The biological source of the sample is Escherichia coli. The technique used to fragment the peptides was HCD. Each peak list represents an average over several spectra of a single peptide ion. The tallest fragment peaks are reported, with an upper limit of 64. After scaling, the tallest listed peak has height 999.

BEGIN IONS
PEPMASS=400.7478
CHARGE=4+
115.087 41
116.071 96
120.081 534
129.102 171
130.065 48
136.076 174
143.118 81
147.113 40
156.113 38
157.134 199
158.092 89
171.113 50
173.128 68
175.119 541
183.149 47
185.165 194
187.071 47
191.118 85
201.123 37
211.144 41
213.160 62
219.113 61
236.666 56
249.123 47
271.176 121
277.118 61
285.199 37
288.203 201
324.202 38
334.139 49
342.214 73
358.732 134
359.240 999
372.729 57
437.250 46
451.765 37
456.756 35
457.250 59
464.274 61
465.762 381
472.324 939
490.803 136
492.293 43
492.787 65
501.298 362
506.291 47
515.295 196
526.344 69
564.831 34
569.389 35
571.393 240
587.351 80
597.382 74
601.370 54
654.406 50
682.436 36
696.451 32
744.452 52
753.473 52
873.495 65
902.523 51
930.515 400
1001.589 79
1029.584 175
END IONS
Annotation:
175.119 → y1+ +R
288.203 → y2+ +I
359.240 → y3+ +A
472.324 → y4+ +I
236.666 → y4++
571.393 → y5+ +V
526.344 → b4+
597.382 → b5+ +A
744.452 → b6+ +F
372.729 → b6++
873.495 → b7+ +E
437.250 → b7++
930.515 → b8+ +G
465.762 → b8++
1029.584 → b9+ +V
515.295 → b9++
564.831 → b10++ +V
158.092 → y1-NH3+
271.176 → y2-NH3+
342.214 → y3-NH3+
456.756 → b8-H2O++
457.250 → b8-NH3++
506.291 → b9-H2O++
569.389 → a5+
902.523 → a8+
1001.589 → a9+
185.165 → internal VI-CO
187.071 → internal EG
191.118 → internal AF-CO
213.160 → internal VI
219.113 → internal AF
249.123 → internal FE-CO
277.118 → internal FE
334.139 → internal FEG
120.081 → imm F
Candidates:
1) KRLQAFEGVVIAIR [0.99]
Modified residues: none; Molecular formula: C73H126N22O18; Matched intensity: 73%; Bond coverage: 10 of 13; Source protein: Large ribosomal subunit protein bL19 (rplS, P0A7K6); Stretches of unproven order: K1-Q4